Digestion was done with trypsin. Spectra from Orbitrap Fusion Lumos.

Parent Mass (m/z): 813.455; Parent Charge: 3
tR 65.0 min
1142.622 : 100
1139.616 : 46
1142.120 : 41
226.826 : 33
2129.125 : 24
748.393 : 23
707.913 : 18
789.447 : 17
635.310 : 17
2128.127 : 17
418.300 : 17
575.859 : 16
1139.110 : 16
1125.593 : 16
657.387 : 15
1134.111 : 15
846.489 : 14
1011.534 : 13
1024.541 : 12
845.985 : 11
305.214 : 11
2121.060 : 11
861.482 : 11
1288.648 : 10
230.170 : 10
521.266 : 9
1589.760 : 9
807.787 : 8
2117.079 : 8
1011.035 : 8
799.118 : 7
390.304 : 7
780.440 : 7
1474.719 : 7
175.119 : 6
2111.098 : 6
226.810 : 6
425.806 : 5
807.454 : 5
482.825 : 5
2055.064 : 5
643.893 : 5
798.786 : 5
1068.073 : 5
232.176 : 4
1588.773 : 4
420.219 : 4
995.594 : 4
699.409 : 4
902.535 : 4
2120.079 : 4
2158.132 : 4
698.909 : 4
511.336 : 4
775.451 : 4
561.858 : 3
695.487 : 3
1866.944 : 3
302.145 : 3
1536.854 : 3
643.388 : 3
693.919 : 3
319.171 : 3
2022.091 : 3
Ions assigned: 748.393 = y7 | 707.913 = b7²⁺ | 789.447 = b8²⁺ | 635.310 = y6 | 418.300 = b1 | 575.859 = b5²⁺ | 1125.593 = y10 | 657.387 = b6²⁺ | 846.489 = b9²⁺ 13C | 1011.534 = y15²⁺ 13C | 1024.541 = y9 | 845.985 = b9²⁺ | 305.214 = whole tag | 861.482 = y8 | 1288.648 = y11 | 521.266 = y5 | 807.787 = precursor-NH3³⁺ | 1011.035 = y15²⁺ | 390.304 = a1 | 780.440 = b8-H2O²⁺ | 1474.719 = y13 | 175.119 = y1 | 425.806 = b2²⁺ | 807.454 = precursor-H2O³⁺ | 482.825 = b3²⁺ | 1588.773 = y14 | 420.219 = y4 | 699.409 = b7-NH3²⁺ | 902.535 = b10²⁺ | 698.909 = b7-H2O²⁺ | 511.336 = b4²⁺ | 302.145 = y3-NH3 | 319.171 = y3
Proposed sequence: [+304.2071]-IK[+304.2071]NGEYTYIINTTSGR
How sure: almost certain, 99%
Mods: a TMTpro tag on the N-terminus and a TMTpro tag on K2; Molecular formula: C96[13C]14H178N24[15N]4O33; Theoretical neutral mass: 2437.3462 Da; Share of listed intensity explained: 44%; Bond coverage: 14 of 15; Order not shown by the fragments: S14-G15